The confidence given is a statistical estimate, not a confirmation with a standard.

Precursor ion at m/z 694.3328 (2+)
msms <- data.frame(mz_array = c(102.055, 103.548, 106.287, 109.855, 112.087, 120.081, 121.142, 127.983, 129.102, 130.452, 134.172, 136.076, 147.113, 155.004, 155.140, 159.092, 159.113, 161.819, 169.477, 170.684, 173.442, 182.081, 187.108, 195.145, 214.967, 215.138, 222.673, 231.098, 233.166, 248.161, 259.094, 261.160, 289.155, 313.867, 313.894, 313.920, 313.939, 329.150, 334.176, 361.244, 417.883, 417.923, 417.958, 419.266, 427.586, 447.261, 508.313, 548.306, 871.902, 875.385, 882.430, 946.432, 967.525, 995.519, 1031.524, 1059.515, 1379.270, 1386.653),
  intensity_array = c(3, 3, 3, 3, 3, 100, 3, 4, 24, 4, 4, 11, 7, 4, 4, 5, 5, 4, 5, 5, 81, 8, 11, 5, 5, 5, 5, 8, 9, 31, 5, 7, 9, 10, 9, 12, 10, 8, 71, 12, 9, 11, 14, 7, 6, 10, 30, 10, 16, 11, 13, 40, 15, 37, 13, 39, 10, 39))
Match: EEM[Oxidation]RELAALFY
Probability correct: 95%
Modifications: oxidation on M3
Theoretical neutral mass: 1386.6490 Da
Backbone bonds with an ion: 4 of 10
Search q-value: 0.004
From protein: Proteasome adapter and scaffold protein ECM29 (ECPAS, Q5VYK3)
Residues: 707-717
Organism: Homo sapiens
Measured neutral mass: 1386.651 Da
Fragment annotation: 102.055 [a(1)] | 112.087 [Imm-R-NH3] | 120.081 [Imm-F] | 136.076 [Imm-Y] | 182.081 [y(1)] | 231.098 [a(2)] | 259.094 [b(2)] | 329.150 [y(2)] | 882.430 [b(8)-CH4SO] | 946.432 [b(8)] | 995.519 [b(9)-CH4SO] | 1031.524 [a(9)] | 1059.515 [b(9)]

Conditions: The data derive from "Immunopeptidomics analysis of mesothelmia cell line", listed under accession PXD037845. Source species: Homo sapiens. Protease digestion: not performed. The mass spectrometer used for acquisition was Orbitrap Fusion.